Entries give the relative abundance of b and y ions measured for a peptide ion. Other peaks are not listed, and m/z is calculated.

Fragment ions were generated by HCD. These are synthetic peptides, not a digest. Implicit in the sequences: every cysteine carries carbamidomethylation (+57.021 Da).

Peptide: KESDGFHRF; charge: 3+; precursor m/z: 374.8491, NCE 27
166.086 3 y1
230.127 38 y3^2+
258.145 2 b2
303.661 12 y4^2+
322.187 32 y2
332.172 52 y5^2+
345.177 2 b3
389.685 14 y6^2+
433.201 44 y7^2+
459.246 100 y3
497.723 45 y8^2+
517.225 8 b5
606.315 13 y4
663.336 26 y5
778.363 17 y6
865.395 6 y7

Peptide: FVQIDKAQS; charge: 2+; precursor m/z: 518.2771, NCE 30
106.050 19 y1
234.108 10 y2
247.144 100 b2
305.146 6 y3
375.203 62 b3
395.209 23 y7^2+
401.727 2 b7^2+
433.241 19 y4
444.743 9 y8^2+
488.287 5 b4
548.267 68 y5
603.314 5 b5
661.352 90 y6
789.410 98 y7
802.446 9 b7
888.479 7 y8
930.504 4 b8

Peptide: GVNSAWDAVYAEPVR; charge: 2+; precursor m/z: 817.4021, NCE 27
157.097 10 b2
175.119 8 y1
271.140 17 b3
358.172 11 b4
371.240 46 y3
429.209 17 b5
500.283 24 y4
571.320 31 y5
603.301 1 y10^2+
615.289 10 b6
730.315 5 b7
734.383 74 y6
801.353 7 b8
833.452 35 y7
900.421 6 b9
904.489 40 y8
1019.516 74 y9
1063.484 2 b10
1134.521 2 b11
1205.595 100 y10
1263.564 1 b12
1276.632 22 y11
1363.664 14 y12
1477.707 4 y13

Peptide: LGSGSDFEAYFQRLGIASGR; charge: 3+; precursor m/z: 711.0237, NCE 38
171.113 39 b2
175.119 98 y1
232.140 5 y2
258.145 15 b3
315.166 5 b4
390.210 13 y4
503.294 7 y5
552.817 22 y10^2+
560.315 20 y6
634.349 53 y11^2+
669.867 84 y12^2+
673.399 28 y7
734.389 77 y13^2+
807.923 100 y14^2+
865.436 36 y15^2+
908.952 24 y16^2+
937.463 33 y17^2+
980.979 25 y18^2+
1009.490 52 y19^2+
1104.627 5 y10

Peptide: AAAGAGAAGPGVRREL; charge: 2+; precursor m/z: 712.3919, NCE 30
143.081 23 b2
214.119 15 b3
271.140 54 b4
342.177 38 b5
417.246 15 y3
470.236 46 b7
477.778 15 y9^2+
541.273 15 b8
582.323 54 b14^2+
598.294 23 b9
605.836 38 y13^2+
641.355 38 y14^2+
646.845 100 b15^2+
676.873 23 y15^2+
954.548 15 y9
1007.538 15 b13
1025.585 31 y10
1082.607 15 y11

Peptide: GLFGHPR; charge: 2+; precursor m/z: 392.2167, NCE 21
171.113 21 b2
175.119 2 y1
233.630 5 y4^2+
272.172 24 y2
307.164 100 y5^2+
318.181 5 b3
363.706 9 y6^2+
375.203 5 b4
409.231 12 y3
466.252 54 y4
512.262 9 b5
613.320 83 y5

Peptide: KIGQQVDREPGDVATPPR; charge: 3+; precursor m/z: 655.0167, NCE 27
527.786 9 b9^2+
541.309 9 y5
597.815 18 y11^2+
640.378 27 y6
662.336 36 b12^2+
704.863 9 y13^2+
768.892 18 y14^2+
861.432 100 y16^2+
909.479 9 y9
917.974 45 y17^2+

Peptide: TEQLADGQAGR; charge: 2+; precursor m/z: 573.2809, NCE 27
175.119 2 y1
231.098 37 b2
232.140 9 y2
303.178 11 y3
337.664 3 y7^2+
359.156 50 b3
431.236 4 y4
458.236 22 y9^2+
472.240 17 b4
488.258 34 y5
543.277 6 b5
603.284 55 y6
658.304 4 b6
674.322 100 y7
787.406 59 y8
915.464 40 y9

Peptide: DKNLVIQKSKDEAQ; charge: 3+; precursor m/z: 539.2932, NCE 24
147.076 67 y1
686.875 100 y12^2+
735.402 67 b13^2+

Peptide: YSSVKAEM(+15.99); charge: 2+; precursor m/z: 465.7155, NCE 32
166.053 32 y1
251.103 32 b2
295.096 8 y2
366.133 14 y3
494.228 73 y4
593.296 30 y5
636.335 4 b6
680.328 100 y6
765.378 3 b7
767.360 95 y7